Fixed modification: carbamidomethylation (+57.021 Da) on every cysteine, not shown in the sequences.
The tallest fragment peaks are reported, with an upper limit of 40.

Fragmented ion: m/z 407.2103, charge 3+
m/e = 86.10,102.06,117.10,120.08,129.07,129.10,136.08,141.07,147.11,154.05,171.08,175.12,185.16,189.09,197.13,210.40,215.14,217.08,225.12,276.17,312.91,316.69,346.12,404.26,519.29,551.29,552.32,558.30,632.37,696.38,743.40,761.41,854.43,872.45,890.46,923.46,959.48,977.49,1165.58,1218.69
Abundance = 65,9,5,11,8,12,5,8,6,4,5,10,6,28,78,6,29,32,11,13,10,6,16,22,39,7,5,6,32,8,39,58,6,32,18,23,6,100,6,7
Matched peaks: 175.12: y1 +R, 276.17: y2 +T, 404.26: y3 +K, 519.29: y4 +D, 632.37: y5 +I, 316.69: y5++, 761.41: y6 +E, 890.46: y7 +E, 977.49: y8 +S, 743.40: y6-H2O, 872.45: y7-H2O, 959.48: y8-H2O, 225.12: b2-H2O, 102.06: a1, 215.14: a2, 189.09: internal SE-CO, 217.08: internal SE, 346.12: internal SEE, 86.10: immonium L/I
Best hit: ELSEEIDKTR
Confidence in the match: 99%
Competing matches: none found
Monoisotopic mass: 1218.6092 Da
Error: -0.1 ppm
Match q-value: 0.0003
From protein: TPR repeat protein (NCAV_0407, A0A2K5APM4)
Residues: 302-311

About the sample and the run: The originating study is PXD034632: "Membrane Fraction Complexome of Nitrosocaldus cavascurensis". Species of origin: Candidatus Nitrosocaldus cavascurensis. Conditions of this sample: material: cell membrane fraction; medium: freshwater medium with 1 mM ammonium chloride and 1 mM pyruvate; setting: bioreactor batch culture at 68 °C, pH 7.0; extract: n-dodecyl-beta-D-maltoside solubilized membrane proteins, blue-native PAGE gel bands. Enzyme: trypsin. Spectra were acquired on Q Exactive HF. Where isotope peaks gave a fragment's charge, it was converted to its singly charged m/z.